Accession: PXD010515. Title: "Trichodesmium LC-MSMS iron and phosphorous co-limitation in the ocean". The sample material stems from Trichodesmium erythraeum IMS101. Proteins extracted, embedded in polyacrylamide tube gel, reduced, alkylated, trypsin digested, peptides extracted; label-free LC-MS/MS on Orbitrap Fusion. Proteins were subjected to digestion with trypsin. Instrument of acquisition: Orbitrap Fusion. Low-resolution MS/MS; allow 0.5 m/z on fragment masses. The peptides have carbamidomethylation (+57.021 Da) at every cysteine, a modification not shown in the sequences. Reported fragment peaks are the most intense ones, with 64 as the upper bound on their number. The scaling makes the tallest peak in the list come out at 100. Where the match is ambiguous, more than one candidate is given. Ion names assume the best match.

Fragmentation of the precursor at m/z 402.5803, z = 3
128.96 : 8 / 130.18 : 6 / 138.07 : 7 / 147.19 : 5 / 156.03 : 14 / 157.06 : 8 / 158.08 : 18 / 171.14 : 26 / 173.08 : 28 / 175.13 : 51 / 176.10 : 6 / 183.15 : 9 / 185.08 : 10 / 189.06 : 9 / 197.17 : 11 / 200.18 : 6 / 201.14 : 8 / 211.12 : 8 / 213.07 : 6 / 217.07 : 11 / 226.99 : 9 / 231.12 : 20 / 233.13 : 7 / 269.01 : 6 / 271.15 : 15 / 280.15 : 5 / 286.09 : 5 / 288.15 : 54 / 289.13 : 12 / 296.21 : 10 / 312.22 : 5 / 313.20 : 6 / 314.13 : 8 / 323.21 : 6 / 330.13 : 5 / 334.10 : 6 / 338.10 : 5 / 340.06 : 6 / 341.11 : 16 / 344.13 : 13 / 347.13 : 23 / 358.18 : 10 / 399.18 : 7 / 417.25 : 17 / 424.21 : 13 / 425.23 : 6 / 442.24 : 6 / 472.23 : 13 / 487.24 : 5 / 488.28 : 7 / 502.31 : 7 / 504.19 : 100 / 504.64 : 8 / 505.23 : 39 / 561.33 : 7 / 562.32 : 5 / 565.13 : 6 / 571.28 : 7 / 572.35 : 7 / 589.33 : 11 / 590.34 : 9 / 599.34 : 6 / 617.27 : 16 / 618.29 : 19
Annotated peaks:
158.08,y1-NH3
171.14,b3(2+)
175.13,y1
200.18,a2
211.12,b2-NH3
271.15,y2-NH3
288.15,y2
313.20,a3
323.21,b3-H2O
341.11,b3
399.18,y3-H2O
417.25,y3
424.21,b4-H2O or y7-H2O(2+)
442.24,b4
487.24,y4-NH3
504.19,y4
571.28,b5-H2O
589.33,b5
617.27,y5
Peptide call: KVLTFLSELR
Confidence in the match: high
Runners-up: nothing close
Theoretical neutral mass: 1204.7180 Da
Precursor error: +0.9 ppm
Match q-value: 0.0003
Source protein: ORC1/DEAH AAA+ ATPase domain-containing protein (Tery_1785, Q114N0)
Protein positions: 162-171
Protein's organism: Trichodesmium erythraeum
Precursor neutral mass: 1204.719 Da